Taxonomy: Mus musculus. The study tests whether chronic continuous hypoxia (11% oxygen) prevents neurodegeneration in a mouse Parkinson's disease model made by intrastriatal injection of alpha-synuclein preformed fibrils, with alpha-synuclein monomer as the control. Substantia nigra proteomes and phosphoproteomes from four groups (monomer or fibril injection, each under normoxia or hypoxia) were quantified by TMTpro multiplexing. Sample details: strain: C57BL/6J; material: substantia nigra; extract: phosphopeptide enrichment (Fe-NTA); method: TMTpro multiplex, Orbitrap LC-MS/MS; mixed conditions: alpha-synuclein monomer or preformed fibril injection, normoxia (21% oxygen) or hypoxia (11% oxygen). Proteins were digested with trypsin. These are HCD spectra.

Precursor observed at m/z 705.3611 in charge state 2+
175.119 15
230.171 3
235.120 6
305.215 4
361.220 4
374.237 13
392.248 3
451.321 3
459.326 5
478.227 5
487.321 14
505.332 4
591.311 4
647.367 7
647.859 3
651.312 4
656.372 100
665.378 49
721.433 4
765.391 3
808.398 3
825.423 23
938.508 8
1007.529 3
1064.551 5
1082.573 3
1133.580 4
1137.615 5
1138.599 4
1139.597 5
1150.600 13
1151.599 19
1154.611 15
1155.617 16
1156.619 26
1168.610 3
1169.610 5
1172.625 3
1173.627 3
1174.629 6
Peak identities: 175.119 y1, 478.227 y4, 591.311 y5, 825.423 y7, 938.508 y8, 808.398 y7-NH3, 487.321 b2-H3PO4, 721.433 b4-H3PO4, 361.220 b4-H3PO4++, 1137.615 b8-H3PO4, 656.372 precursor-H3PO4++, 235.120 int. PH, 651.312 int. PHITSD, 305.215 tag ion
ID: (+304.21)-S(+79.97)IPHITSDR (prob. 0.99)
Modified residues: a TMTpro tag on the N-terminus and phosphorylation on S1
Monoisotopic mass: 1408.7036 Da
Share of listed intensity explained: 47%
Cleavages seen: 5 of 8
Species: Mus musculus
Stretches of unproven order: P3-H4, T6-D8